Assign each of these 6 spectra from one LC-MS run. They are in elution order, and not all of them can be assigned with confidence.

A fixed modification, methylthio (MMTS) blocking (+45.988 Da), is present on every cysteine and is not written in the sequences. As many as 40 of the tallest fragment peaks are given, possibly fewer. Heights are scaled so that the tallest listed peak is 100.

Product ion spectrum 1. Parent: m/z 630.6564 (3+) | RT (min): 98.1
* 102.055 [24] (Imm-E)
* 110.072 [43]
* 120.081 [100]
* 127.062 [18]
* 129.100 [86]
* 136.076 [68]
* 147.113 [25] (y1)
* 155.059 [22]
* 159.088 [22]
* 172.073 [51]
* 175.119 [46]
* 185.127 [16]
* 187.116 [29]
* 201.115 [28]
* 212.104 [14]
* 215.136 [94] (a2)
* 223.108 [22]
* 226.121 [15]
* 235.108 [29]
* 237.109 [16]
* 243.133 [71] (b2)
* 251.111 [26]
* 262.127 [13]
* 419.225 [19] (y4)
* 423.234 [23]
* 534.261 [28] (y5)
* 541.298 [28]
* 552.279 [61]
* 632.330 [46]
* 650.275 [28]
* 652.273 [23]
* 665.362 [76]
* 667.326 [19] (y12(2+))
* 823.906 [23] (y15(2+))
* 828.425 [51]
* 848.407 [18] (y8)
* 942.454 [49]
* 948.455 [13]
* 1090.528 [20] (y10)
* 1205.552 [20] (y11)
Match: LEVDVKDLESQVDSANK via the M+1 peak
Probability: 99%
PTMs: none
Formula: C79H133N21O32
Matched intensity: 25%
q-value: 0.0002

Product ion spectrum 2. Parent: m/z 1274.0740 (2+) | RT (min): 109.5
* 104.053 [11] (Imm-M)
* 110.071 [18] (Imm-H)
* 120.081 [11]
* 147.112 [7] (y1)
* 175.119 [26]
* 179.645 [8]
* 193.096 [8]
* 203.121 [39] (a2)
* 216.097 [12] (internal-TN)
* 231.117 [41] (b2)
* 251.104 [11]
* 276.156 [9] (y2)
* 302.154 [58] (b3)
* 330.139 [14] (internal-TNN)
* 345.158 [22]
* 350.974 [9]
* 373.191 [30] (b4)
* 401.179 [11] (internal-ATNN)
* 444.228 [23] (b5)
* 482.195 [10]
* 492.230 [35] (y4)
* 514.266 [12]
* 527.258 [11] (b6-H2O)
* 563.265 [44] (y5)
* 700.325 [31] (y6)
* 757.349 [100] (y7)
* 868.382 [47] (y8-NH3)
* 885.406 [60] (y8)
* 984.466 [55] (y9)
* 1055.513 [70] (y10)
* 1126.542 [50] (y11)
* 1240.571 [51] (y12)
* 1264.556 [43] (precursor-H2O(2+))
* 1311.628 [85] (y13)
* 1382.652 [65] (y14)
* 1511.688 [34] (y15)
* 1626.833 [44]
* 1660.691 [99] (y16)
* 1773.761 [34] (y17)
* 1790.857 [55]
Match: MVAAATNNLCEAANAAVQGHASEEK via the M+1 peak
Probability: 95%
PTMs: only the fixed ones
Formula: C102H168N32O38S3
Matched intensity: 85%
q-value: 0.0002

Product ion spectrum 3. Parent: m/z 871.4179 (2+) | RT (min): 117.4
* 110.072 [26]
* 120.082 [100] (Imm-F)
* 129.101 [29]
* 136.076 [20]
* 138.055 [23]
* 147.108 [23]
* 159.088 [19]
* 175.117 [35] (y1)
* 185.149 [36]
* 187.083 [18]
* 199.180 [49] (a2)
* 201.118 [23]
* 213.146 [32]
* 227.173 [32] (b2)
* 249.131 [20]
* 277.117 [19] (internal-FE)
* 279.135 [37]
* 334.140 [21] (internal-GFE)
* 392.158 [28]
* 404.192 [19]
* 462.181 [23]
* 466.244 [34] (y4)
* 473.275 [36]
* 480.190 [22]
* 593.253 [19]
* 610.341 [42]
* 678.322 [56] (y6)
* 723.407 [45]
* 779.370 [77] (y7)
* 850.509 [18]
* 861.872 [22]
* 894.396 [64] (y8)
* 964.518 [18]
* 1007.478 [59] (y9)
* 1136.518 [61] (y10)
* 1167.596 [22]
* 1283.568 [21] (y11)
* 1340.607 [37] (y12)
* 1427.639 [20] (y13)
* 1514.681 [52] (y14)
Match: LLSSGFEIDTPDSFGR via the M+1 peak
Probability: 90%
PTMs: none
Formula: C77H117N19O27
Matched intensity: 54%
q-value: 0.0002

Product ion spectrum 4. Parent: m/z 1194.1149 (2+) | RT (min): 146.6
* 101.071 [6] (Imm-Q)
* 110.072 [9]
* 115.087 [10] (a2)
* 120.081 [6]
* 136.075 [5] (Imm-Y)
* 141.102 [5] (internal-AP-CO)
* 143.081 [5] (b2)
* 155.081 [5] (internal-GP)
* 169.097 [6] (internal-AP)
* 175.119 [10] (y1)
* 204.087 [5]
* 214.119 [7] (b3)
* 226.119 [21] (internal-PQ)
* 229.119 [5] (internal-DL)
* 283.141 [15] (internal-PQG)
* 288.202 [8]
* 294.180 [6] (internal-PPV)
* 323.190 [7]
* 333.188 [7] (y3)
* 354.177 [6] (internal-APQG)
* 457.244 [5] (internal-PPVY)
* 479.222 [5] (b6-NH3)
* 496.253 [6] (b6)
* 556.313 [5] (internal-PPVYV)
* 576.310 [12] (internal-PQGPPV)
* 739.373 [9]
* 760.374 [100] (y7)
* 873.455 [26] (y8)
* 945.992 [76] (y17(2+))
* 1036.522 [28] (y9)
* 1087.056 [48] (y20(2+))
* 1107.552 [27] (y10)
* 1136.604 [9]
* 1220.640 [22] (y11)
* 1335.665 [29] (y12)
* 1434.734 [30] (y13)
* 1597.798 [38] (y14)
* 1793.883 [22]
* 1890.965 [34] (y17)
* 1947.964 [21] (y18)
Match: AAAPQGPPVYVDLAYLPGSWSAR via the M+1 peak
Probability: 99%
PTMs: none
Formula: C111H164N28O31
Matched intensity: 89%
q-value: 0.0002

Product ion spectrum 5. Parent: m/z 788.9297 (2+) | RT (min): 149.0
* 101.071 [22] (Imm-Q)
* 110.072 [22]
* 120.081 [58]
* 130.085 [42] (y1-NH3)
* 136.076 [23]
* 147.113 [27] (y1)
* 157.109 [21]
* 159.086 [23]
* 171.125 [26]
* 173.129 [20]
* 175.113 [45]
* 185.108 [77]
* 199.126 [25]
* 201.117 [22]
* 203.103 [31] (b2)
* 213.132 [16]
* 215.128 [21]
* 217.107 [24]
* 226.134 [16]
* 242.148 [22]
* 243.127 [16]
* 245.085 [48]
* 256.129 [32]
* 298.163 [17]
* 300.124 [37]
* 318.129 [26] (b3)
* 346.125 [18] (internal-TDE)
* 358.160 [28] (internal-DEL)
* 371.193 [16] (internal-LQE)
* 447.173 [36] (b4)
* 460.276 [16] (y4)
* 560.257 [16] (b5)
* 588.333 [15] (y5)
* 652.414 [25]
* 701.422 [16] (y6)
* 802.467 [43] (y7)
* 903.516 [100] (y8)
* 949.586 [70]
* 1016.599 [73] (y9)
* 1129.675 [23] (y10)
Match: TTDELLTTLQELAK via the M+1 peak
Probability: 99%
PTMs: none
Formula: C68H118N16O26
Matched intensity: 44%
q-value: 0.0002

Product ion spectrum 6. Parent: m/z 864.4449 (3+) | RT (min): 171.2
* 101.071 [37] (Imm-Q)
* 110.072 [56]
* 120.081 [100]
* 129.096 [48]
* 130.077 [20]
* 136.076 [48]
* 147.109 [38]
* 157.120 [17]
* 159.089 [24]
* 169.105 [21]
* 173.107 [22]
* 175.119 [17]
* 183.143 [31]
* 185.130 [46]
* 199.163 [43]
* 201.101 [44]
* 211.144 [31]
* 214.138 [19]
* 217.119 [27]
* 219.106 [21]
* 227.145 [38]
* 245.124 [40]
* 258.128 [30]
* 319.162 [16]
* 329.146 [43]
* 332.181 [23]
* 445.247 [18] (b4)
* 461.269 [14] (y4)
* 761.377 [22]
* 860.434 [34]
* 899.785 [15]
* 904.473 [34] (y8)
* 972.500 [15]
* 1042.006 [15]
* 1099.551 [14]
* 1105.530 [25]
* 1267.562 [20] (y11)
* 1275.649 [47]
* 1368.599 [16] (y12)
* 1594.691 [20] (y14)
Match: ILSMLPILNPETCDVTDNLSVQK via the M+2 peak
Probability: 80%

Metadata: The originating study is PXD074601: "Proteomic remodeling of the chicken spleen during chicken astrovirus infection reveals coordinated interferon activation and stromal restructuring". The sample analysed here came from Gallus gallus. The study asks how chicken astrovirus infection, linked to white chick syndrome, changes the spleen proteome. Twenty-one-day-old specific-pathogen-free White Leghorn chickens were orally infected with the virus or given PBS, and spleens taken 4 days later were compared by label-free quantitative proteomics and integrated with earlier RNA-seq data. Sample conditions: strain: specific-pathogen-free White Leghorn; material: spleen; time: 4 days post-infection. The proteins underwent trypsin digestion. Mass spectrometer used: Q Exactive.